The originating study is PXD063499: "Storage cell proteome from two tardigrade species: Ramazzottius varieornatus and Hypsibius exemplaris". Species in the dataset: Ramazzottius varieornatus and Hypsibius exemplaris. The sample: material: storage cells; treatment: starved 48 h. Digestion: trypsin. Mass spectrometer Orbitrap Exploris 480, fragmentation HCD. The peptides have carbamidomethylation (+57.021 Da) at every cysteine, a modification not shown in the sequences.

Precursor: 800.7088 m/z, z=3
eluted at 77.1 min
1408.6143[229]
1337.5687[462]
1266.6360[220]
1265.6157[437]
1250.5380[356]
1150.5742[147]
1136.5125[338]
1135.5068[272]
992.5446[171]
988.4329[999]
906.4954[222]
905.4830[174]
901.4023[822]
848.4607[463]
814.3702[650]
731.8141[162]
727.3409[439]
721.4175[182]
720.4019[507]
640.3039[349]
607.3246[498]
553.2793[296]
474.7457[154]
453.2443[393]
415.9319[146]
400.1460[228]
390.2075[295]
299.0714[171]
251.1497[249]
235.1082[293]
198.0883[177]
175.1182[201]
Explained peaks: 175.1182 y1 +R, 390.2075 y3 +SQ, 553.2793 y4 +Y, 640.3039 y5 +S, 727.3409 y6 +S, 814.3702 y7 +S, 901.4023 y8 +S, 988.4329 y9 +S, 1135.5068 y10 +F, 1250.5380 y11 +D, 1337.5687 y12 +S, 1408.6143 y13 +A, 251.1497 b2 +HL, 607.3246 b5 +LQD, 720.4019 b6 +L, 848.4607 b7 +Q, 905.4830 b8 +G, 453.2443 b8++, 1150.5742 b11 +SAS, 1265.6157 b12 +D, 235.1082 int FS, 1136.5125 y10 M+1
Top hit: HLLQDLQGSASDFSSSSSYSQR
Certainty: 99%
Chemical formula: C100H154N30O39
Monoisotopic mass: 2399.0989 Da
Mass error: +2.3 ppm
Cleavages seen: 17 of 21
Protein's organism: Ramazzottius varieornatus
Neutral mass: 2399.105 Da
Specificity: one end was not made by the enzyme
Order not shown by the fragments: H1-L2, L3-D5, S20-Q21